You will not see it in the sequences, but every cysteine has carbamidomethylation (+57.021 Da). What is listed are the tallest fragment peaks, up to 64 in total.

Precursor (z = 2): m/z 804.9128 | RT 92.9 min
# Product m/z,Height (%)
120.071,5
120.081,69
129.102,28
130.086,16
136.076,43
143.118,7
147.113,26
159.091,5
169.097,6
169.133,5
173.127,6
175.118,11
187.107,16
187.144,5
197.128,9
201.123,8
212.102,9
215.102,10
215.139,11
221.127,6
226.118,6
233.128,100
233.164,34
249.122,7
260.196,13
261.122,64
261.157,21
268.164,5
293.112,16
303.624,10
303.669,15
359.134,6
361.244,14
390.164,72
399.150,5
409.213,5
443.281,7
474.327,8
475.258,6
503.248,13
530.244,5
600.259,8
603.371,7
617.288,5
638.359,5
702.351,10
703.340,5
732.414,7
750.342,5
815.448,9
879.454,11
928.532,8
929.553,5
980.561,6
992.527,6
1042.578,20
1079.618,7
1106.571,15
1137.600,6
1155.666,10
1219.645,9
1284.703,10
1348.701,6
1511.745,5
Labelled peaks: 129.102 -> y1-H2O+, 130.086 -> y1-NH3+, 136.076 -> immonium Y, 147.113 -> y1+, 187.144 -> int(LT-CO), 197.128 -> int(LT-H2O), 215.139 -> int(LT), 233.128 -> a2+, 260.196 -> y2+, 261.122 -> b2+, 293.112 -> int(YE), 361.244 -> y3+, 390.164 -> b3+, 474.327 -> y4+, 503.248 -> b4+, 600.259 -> b5-NH3+, 603.371 -> y5+, 617.288 -> b5+, 732.414 -> y6+, 815.448 -> y7-CH4SO+, 879.454 -> y7+, 928.532 -> y8-CH4SO+, 992.527 -> y8+, 1042.578 -> y9-CH4SO+, 1106.571 -> y9+, 1219.645 -> y10+, 1284.703 -> y11-CH4SO+, 1348.701 -> y11+, 1511.745 -> y12+
Ranking:
- PYEINLM(+15.99)EELTLK (prob. 99%)
PTMs: oxidation on M7 | Elemental formula: C72H117N15O24S | Theoretical neutral mass: 1607.8117 Da | Precursor error: -0.4 ppm | Intensity explained: 61% | Protein: Probable ATP-dependent RNA helicase DDX6 (DDX6, P26196) | Location: 295-307 | Taxon: Homo sapiens | Order taken from the database: none

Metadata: Species in the dataset: Caenorhabditis elegans and Homo sapiens. Proteins were subjected to digestion with trypsin. Instrument = Q Exactive HF; fragmentation = HCD.